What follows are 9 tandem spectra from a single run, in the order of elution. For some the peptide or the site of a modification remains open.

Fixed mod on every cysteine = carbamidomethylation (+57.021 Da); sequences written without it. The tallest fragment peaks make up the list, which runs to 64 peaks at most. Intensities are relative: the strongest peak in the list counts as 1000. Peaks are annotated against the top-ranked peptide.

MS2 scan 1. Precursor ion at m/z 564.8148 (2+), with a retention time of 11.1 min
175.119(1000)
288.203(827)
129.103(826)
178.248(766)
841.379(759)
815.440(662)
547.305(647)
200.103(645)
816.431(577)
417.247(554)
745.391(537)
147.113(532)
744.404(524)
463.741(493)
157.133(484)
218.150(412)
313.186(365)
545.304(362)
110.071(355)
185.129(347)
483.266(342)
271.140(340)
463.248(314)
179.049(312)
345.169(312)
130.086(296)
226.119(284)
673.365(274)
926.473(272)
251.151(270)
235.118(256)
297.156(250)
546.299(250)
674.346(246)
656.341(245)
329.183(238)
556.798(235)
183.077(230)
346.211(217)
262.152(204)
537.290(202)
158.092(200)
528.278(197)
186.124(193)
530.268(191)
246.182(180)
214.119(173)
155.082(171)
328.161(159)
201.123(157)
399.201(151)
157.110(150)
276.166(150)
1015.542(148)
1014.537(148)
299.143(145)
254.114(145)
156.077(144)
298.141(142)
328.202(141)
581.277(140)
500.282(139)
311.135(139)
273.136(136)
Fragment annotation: 147.113: y1, 218.150: y2, 346.211: y3, 417.247: y4, 545.304: y5, 673.365: y6, 744.404: y7, 815.440: y8, 1014.537: y10, 185.129: b2, 313.186: b3, 129.103: y1-H2O, 130.086: y1-NH3, 201.123: y2-NH3, 328.202: y3-H2O, 329.183: y3-NH3, 528.278: y5-NH3, 656.341: y6-NH3, 926.473: y9-NH3, 463.741: y9-NH3^2, 157.133: a2, 271.140: int AQA, 328.161: int AQQ, 399.201: int QAAQ, 1015.542: y10+i
Peptide candidates:
  IAQAAQQAQAK via the M+1 peak	firm, 99%
Calculated mass: 1126.6095 Da
Bonds covered: 10 of 10
Protein match: SLH domain-containing protein (Moth_2088, Q2RGQ8)
Organism: Moorella thermoacetica
Neutral mass: 1127.615 Da (M+1 peak)

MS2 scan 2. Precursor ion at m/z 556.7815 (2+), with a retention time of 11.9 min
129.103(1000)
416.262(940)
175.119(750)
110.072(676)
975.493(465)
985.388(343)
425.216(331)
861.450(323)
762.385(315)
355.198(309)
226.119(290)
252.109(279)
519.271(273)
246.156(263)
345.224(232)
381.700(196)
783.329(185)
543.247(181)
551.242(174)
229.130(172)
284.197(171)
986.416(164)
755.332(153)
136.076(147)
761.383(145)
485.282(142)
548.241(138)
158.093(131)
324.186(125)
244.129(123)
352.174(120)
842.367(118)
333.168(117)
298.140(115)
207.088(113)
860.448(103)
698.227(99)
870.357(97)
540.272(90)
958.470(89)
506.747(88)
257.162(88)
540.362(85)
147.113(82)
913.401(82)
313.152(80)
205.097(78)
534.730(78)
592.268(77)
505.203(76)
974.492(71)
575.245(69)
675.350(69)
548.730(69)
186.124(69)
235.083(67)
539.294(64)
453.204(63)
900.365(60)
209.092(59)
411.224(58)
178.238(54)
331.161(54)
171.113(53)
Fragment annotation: 175.119: y1, 246.156: y2, 761.383: y7, 860.448: y8, 974.492: y9, 252.109: b2, 158.093: y1-NH3, 229.130: y2-NH3, 235.083: b2-NH3, 333.168: b3-H2O, 226.119: int VSG-H2O, 244.129: int VSG, 110.072: Imm-H, 762.385: y7+i, 861.450: y8+i, 975.493: y9+i
Peptide candidates:
  HNVSGEEIAR via the M+1 peak	firm, 99%
Calculated mass: 1110.5418 Da
Bonds covered: 5 of 9
Neutral mass: 1111.548 Da (M+1 peak)

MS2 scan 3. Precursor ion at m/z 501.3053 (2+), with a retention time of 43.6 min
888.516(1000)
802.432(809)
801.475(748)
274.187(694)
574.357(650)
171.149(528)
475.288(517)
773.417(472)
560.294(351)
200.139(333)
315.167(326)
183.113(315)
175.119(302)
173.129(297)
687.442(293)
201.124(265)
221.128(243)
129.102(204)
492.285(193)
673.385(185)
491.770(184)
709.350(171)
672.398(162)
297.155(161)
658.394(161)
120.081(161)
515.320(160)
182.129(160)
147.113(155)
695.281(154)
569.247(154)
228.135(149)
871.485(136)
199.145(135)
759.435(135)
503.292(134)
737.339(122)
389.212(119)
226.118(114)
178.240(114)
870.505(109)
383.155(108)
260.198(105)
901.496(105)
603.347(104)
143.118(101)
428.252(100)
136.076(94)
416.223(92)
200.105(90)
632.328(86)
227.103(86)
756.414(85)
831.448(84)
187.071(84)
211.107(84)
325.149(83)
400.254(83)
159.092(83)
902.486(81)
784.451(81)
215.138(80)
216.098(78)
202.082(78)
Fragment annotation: 147.113: y1, 260.198: y2, 475.288: y4, 574.357: y5, 687.442: y6, 888.516: y8, 201.124: b2, 315.167: b3, 428.252: b4, 129.102: y1-H2O, 784.451: y7-NH3, 870.505: y8-H2O, 871.485: y8-NH3, 183.113: b2-H2O, 297.155: b3-H2O, 173.129: a2, 400.254: a4
Peptide candidates:
  ISNLVSQLK	firm, 99%
Calculated mass: 1000.5917 Da
Bonds covered: 7 of 8
Neutral mass: 1000.596 Da
Peptide ends: one end was not made by the enzyme

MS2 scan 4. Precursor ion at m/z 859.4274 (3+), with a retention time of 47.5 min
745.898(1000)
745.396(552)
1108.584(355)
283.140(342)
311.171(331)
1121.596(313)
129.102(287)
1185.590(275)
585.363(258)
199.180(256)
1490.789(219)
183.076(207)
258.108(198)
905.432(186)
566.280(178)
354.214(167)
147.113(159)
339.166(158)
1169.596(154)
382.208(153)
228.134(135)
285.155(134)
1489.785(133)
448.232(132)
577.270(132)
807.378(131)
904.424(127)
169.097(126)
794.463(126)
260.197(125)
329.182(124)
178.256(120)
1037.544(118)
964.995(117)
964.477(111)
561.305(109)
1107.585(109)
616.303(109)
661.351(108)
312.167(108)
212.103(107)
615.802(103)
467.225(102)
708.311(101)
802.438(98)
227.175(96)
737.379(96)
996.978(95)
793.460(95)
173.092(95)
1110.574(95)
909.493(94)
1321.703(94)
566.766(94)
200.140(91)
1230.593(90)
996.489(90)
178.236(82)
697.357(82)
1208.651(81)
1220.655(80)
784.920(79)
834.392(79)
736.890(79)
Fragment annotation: 147.113: y1, 1169.596: y10, 996.489: y18^2, 258.108: b3, 129.102: y1-H2O, 183.076: b2-H2O, 339.166: b4-H2O, 467.225: b5-H2O, 173.092: a2
Peptide candidates:
  EAGVQVM[Oxidation]VEGPGHVPLNHVETTMK via the M+1 peak	tentative, 45%
  EAGVQVMVEGPGHVPLNHVETTM[Oxidation]K via the M+1 peak	speculative, 15%
  something unlisted	tentative, 40%
These differ only in where the modification sits.
Neutral mass: 2575.260 Da (M+1 peak)

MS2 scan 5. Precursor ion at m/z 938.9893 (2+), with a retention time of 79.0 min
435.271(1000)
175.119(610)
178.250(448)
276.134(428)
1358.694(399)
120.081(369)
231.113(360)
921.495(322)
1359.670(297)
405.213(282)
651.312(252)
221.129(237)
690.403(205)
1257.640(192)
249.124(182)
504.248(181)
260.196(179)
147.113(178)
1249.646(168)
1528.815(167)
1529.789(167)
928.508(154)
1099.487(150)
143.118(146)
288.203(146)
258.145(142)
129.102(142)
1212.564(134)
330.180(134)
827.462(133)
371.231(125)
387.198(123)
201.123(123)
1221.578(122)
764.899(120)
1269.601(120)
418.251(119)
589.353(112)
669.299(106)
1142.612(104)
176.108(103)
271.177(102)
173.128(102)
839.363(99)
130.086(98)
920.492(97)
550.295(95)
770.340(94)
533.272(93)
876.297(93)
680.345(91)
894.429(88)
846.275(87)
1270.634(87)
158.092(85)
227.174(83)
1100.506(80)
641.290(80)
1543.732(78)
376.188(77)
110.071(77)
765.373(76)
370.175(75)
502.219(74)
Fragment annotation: 147.113: y1, 260.196: y2, 589.353: y5, 690.403: y6, 827.462: y7, 928.508: y8, 1142.612: y10, 1257.640: y11, 1358.694: y12, 764.899: y14^2, 249.124: b2, 405.213: b4, 129.102: y1-H2O, 130.086: y1-NH3, 371.231: y3-H2O, 231.113: b2-H2O, 330.180: b3-H2O, 387.198: b4-H2O, 1269.601: b12-H2O, 221.129: a2, 258.145: int TVG, 110.071: Imm-H, 120.081: Imm-F
Peptide candidates:
  FTVGITDDVTHTSLEIK via the M+1 peak	firm, 99%
Calculated mass: 1874.9626 Da
Bonds covered: 12 of 16
Neutral mass: 1875.964 Da (M+1 peak)

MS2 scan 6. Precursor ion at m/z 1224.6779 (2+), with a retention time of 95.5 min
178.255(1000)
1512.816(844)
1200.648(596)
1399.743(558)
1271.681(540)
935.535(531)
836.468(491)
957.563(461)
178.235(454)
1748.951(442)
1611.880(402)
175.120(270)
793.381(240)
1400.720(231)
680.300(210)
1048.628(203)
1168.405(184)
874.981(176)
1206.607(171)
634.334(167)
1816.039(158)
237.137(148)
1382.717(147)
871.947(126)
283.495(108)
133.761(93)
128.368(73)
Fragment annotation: 175.120: y1, 634.334: y5, 957.563: y8, 1200.648: y11, 1271.681: y12, 1399.743: y13, 1512.816: y14, 1611.880: y15, 1748.951: y16, 874.981: y16^2, 836.468: b9, 935.535: b10, 1048.628: b11, 1382.717: y13-NH3, 237.137: int VH
Peptide candidates:
  LSSIAAGVHVLQAGGEPIIQMTVR via the M+1 peak	good, 90%
Calculated mass: 2446.3366 Da
Bonds covered: 9 of 23
Neutral mass: 2447.341 Da (M+1 peak)

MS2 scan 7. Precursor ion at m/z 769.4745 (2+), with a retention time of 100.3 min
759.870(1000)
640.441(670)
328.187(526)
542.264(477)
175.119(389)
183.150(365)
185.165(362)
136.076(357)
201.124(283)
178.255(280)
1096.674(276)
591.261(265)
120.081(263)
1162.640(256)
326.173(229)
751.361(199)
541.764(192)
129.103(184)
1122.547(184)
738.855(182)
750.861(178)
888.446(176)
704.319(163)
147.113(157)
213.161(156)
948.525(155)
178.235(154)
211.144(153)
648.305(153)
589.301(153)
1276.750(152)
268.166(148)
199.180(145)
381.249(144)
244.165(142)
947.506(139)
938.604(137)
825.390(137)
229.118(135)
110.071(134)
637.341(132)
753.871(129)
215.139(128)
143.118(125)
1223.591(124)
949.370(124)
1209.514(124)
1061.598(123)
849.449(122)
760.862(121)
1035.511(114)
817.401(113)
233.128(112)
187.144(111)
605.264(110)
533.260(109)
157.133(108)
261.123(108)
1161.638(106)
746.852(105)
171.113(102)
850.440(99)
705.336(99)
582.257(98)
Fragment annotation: 147.113: y1, 640.441: y6, 938.604: y10, 1096.674: y12, 213.161: b2, 328.187: b3, 129.103: y1-H2O, 185.165: a2
Peptide candidates:
  VIDIGTGAGIPGLILK via the M+1 peak	fair, 80%
  something unlisted	speculative, 20%
Neutral mass: 1536.934 Da (M+1 peak)

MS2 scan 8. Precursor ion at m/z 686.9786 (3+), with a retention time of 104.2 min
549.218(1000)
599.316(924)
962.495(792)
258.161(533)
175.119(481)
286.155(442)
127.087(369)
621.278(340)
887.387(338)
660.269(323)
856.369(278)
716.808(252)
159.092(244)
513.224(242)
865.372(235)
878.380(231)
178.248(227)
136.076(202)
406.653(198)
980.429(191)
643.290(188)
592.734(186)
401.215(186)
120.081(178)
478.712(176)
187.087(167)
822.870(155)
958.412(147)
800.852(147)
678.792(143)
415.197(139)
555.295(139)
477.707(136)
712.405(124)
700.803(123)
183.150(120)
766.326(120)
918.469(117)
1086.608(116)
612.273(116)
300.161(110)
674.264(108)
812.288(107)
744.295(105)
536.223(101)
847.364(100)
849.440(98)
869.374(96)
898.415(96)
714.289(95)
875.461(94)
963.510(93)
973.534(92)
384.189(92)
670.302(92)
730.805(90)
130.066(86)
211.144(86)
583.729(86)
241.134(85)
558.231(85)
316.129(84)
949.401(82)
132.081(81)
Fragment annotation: 175.119: y1, 401.215: y3, 599.316: y5, 300.161: y5^2, 712.405: y6, 875.461: y7, 962.495: y8, 700.803: y12^2, 766.326: y13^2, 822.870: y14^2, 887.387: y15^2, 980.429: y16^2, 286.155: b2, 415.197: b3, 812.288: b6, 384.189: y3-NH3, 878.380: y15-H2O^2, 258.161: a2, 183.150: int IP-CO, 211.144: int IP, 316.129: int WE, 136.076: Imm-Y, 159.092: Imm-W
Peptide candidates:
  VWELMDAVDSYIPTPER + a calcium ion in place of two protons (+37.947 Da) (site open)	good, 90%
Protein match: Elongation factor Tu (tuf, Q2RFP5)
Organism: Moorella thermoacetica
Neutral mass: 2057.914 Da

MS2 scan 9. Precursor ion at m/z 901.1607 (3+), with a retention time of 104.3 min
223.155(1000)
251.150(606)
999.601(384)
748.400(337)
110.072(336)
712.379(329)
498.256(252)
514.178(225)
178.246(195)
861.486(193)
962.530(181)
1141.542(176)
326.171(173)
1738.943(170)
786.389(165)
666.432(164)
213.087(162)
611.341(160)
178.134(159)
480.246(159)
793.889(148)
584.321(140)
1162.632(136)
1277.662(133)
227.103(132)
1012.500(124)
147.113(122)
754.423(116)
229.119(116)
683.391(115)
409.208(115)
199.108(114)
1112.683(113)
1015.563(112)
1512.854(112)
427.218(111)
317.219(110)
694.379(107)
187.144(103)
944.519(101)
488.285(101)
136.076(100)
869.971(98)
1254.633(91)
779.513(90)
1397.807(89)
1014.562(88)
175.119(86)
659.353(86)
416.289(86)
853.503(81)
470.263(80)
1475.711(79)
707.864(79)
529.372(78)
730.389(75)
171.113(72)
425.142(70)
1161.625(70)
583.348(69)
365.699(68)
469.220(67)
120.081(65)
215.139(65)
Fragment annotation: 147.113: y1, 317.219: y3, 416.289: y4, 529.372: y5, 666.432: y6, 779.513: y7, 999.601: y9, 1112.683: y10, 1397.807: y13, 1512.854: y14, 1738.943: y16, 869.971: y16^2, 251.150: b2, 748.400: b7, 861.486: b8, 962.530: b9, 1475.711: b14, 659.353: b6-H2O, 730.389: b7-H2O, 365.699: b7-H2O^2, 944.519: b9-H2O, 223.155: a2, 171.113: int IG, 187.144: int LT-CO, 199.108: int TP, 213.087: int PD, 215.139: int LT, 227.103: int PE, 229.119: int DL, 326.171: int IPD, 427.218: int PDLT, 498.256: int PDLTA, 514.178: int PEDGD, 611.341: int PDLTAI, 110.072: Imm-H, 136.076: Imm-Y
Peptide candidates:
  HIPDLTAITPEDGDLIGYIHLVAVK via the M+1 peak	firm, 99%
Calculated mass: 2699.4534 Da
Bonds covered: 15 of 24
Neutral mass: 2700.460 Da (M+1 peak)

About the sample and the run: Taxonomy: Moorella thermoacetica ATCC 39073. The sample: strain: ATCC 39073. For digestion, trypsin was used. Mass spectrometer Orbitrap Fusion Lumos, fragmentation HCD.